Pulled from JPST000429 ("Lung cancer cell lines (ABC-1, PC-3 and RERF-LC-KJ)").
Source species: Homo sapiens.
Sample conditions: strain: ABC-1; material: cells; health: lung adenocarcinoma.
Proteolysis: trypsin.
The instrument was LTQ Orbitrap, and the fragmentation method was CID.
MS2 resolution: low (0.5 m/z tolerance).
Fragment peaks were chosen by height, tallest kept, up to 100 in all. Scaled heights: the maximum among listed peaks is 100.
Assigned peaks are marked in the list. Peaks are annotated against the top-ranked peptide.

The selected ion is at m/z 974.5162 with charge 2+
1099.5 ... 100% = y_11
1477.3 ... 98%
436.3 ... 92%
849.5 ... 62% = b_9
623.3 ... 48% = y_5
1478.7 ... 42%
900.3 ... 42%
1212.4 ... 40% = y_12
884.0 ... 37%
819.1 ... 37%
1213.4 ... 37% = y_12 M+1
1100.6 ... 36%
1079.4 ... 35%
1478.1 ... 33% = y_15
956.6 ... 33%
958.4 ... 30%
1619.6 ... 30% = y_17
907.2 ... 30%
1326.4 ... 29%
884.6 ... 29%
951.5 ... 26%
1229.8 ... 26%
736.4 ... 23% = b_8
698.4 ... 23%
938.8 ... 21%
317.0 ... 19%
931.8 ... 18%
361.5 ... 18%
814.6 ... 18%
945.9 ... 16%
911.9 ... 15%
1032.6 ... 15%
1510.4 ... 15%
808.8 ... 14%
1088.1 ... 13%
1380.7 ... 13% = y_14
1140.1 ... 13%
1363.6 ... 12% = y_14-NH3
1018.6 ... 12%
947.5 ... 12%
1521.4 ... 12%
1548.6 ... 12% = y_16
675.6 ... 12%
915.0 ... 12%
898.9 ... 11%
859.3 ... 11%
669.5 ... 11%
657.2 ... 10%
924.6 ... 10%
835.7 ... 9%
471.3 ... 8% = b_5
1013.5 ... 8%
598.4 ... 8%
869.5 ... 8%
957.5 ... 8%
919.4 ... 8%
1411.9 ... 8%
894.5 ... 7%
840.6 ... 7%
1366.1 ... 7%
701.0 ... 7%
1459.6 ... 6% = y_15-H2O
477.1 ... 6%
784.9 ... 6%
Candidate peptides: {"TVQAAPPALPGPPGAPVNMY": "90%"}
Bonds covered: 7 of 19; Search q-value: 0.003; Organism: Homo sapiens; Precursor neutral mass: 1947.018 Da; Residues whose order the peaks leave open: T1-Q3, P7-A8, P10-A15, P16-Y20